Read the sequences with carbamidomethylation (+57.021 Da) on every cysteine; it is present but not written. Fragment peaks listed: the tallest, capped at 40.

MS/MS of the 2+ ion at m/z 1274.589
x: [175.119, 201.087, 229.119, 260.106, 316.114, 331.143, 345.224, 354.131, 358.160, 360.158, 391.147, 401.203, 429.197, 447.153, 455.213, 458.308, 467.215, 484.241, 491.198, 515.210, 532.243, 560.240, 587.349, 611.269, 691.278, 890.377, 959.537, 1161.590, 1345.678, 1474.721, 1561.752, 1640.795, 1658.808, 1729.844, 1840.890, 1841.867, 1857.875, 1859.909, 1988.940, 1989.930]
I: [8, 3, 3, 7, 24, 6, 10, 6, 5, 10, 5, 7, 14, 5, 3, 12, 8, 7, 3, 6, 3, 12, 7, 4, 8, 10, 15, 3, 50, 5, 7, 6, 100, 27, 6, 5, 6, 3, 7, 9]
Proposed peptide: AEDLMMQAPSEPSSDQLMELGLR
How sure: confident, 99%
Elemental formula: C105H174N28O39S3 | Monoisotopic mass: 2547.1655 Da | Intensity explained: 89% | Bonds covered: 16 of 22 | Species: Ruegeria pomeroyi | Observed mass: 2547.163 Da | Order not shown by the fragments: A1-E2, P12-S13, S14-D15, Q16-M18, G21-L22
Fragment assignments: 175.119 = y1; 345.224 = y3; 458.308 = y4; 587.349 = y5; 959.537 = y8; 1161.590 = y10; 1345.678 = y12; 1474.721 = y13; 1561.752 = y14; 1658.808 = y15; 1729.844 = y16; 1988.940 = y18; 201.087 = b2; 316.114 = b3; 429.197 = b4; 560.240 = b5; 691.278 = b6; 890.377 = b8; 1640.795 = y15-H2O; 1840.890 = y17-NH3; 401.203 = a4; 532.243 = a5; 229.119 = int. DL; 260.106 = int. MQ; 331.143 = int. MQA; 358.160 = int. EDL; 360.158 = int. DLM; 391.147 = int. MMQ; 491.198 = int. DLMM; 515.210 = int. PSSDQ; 1989.930 = y18 isotope

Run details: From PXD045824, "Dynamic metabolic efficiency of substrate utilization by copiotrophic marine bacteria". Organisms in this study: Alteromonas macleodii and Ruegeria pomeroyi DSS-3. Proteolysis: trypsin. The data come from Orbitrap Fusion.